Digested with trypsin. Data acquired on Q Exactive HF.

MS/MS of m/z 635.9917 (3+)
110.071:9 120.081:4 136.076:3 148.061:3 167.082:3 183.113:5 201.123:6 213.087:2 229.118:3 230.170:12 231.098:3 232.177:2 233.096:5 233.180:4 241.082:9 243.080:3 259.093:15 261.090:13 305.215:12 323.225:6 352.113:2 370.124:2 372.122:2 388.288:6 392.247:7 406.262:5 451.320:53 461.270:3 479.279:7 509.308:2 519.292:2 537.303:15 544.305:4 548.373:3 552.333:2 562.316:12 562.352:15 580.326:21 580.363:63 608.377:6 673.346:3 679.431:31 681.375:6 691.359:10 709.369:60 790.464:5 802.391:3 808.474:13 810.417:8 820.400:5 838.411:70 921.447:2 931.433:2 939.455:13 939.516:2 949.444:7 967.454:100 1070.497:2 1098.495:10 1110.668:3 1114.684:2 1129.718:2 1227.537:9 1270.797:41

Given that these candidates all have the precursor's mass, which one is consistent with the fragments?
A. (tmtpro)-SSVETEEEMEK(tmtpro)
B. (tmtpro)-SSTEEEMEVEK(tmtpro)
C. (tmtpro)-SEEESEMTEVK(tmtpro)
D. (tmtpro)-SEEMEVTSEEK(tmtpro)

It's B: (tmtpro)-SSTEEEMEVEK(tmtpro). Series b and y, matched ions: 4 for A, 13 for B, 4 for C and 3 for D.

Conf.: very strong
Peak labels: 201.123 is int(EV-CO), 213.087 is int(TE-H2O), 229.118 is int(EV), 231.098 is int(TE), 233.096 is int(EM-CO), 241.082 is int(EE-H2O), 243.080 is int(EM-H2O), 259.093 is int(EE), 261.090 is int(EM), 305.215 is cleaved tag, 392.247 is b1, 451.320 is y1, 461.270 is b2-H2O, 479.279 is b2, 552.333 is a3, 562.316 is b3-H2O, 562.352 is y2-H2O, 580.326 is b3, 580.363 is y2, 679.431 is y3, 681.375 is a4, 691.359 is b4-H2O, 709.369 is b4, 790.464 is y4-H2O, 808.474 is y4, 810.417 is a5, 820.400 is b5-H2O, 838.411 is b5, 939.455 is a6, 939.516 is y5, 949.444 is b6-H2O, 967.454 is b6, 1070.497 is a7, 1098.495 is b7, 1227.537 is b8